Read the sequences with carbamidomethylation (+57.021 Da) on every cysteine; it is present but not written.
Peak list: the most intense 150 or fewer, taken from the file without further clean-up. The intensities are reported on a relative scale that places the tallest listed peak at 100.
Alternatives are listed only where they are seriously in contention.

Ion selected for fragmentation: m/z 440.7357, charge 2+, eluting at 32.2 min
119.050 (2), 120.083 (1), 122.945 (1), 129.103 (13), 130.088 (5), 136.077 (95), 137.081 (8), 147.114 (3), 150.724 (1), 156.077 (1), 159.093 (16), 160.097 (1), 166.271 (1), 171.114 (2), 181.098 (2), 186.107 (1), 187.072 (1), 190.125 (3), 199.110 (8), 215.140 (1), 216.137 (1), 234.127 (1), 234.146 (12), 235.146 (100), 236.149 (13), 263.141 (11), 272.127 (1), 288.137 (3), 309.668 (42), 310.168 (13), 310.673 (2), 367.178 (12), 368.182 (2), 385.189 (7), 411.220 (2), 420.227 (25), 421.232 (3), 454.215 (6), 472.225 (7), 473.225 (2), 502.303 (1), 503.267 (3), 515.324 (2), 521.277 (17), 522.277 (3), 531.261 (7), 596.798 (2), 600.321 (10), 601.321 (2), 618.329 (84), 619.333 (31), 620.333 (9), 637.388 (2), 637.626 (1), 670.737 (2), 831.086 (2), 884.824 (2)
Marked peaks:
y(1)-H2O+ 129.103
y(1)-NH3+ 130.088
imm. Y 136.077
imm. Y isotope 137.081
y(1)+ 147.114
imm. W 159.093
imm. W isotope 160.097
PT-CO internal 171.114
PT-H2O internal 181.098
PT internal 199.110
y(2)-H2O+ 216.137
y(2)+ 234.146
a(2)+ 235.146
a(2)+ isotope 236.149
b(2)+ 263.141
TW internal 288.137
y(5)++ 309.668
y(5)++ isotope 310.168
y(5)++ 2nd isotope 310.673
PTW-H2O internal 367.178
PTW-H2O internal isotope 368.182
PTW internal 385.189
y(3)+ 420.227
y(3)+ isotope 421.232
PTWS internal 472.225
PTWS internal isotope 473.225
y(4)-H2O+ 503.267
y(4)+ 521.277
y(4)+ isotope 522.277
y(5)-H2O+ 600.321
y(5)-H2O+ isotope 601.321
y(5)+ 618.329
y(5)+ isotope 619.333
y(5)+ 2nd isotope 620.333
Candidates:
1. YVPTWSK (very strong)
Chemical formula: C43H61N9O11 | Monoisotopic mass: 879.4491 Da | Error: +8.8 ppm | Explained intensity: 93% | Bonds covered: 5 of 6 | Residues whose order the peaks leave open: Y1-V2

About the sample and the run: The origin of the sample is Homo sapiens. The fragments were produced by HCD.